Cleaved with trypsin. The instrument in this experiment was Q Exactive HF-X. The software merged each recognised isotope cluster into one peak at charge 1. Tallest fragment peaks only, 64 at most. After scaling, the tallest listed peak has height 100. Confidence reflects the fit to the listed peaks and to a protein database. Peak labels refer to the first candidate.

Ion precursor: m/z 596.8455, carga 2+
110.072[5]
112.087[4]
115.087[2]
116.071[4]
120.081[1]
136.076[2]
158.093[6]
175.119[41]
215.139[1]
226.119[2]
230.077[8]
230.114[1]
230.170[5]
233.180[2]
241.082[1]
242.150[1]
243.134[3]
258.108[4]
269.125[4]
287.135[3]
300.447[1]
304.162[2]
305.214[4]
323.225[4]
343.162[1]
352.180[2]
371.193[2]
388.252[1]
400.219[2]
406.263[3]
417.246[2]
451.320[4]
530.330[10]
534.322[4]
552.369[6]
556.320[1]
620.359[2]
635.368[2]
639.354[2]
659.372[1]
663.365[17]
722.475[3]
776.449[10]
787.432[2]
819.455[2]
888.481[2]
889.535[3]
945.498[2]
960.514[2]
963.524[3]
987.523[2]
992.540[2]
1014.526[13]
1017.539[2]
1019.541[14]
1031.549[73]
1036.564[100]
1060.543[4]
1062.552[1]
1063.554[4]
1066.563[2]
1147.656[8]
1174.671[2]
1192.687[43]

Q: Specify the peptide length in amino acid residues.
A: Residue count: 7.

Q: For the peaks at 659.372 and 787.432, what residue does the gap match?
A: The gap comes to 128.060. The residue that fits is glutamine (Q), residue mass 128.059.

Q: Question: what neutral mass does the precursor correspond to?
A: 1191.676 Da; that is (m/z − 1.00728) times 2.

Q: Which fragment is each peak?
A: 175.119 y1, 304.162 y2, 417.246 y3, 530.330 y4, 659.372 y5, 787.432 y6, 406.263 b1, 534.322 b2, 663.365 b3, 776.449 b4, 889.535 b5, 158.093 y1-NH3, 287.135 y2-NH3, 400.219 y3-NH3, 635.368 a3, 1192.687 parent, 371.193 int. QEL, 112.087 immonium R-NH3, 305.214 whole tag

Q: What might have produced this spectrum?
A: [+304.2071]-TQELLER (prob. 99%)

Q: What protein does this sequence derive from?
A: Alanine--tRNA ligase, mitochondrial (AARS2, Q5JTZ9), residues 871 to 877.

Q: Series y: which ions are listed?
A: y1, y2, y3, y4, y5 and y6.

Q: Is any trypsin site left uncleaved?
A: Count: 0.

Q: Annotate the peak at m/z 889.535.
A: You are looking at b5 at m/z 889.535, which corresponds to the first 5 residues (TQELL), charge 1+.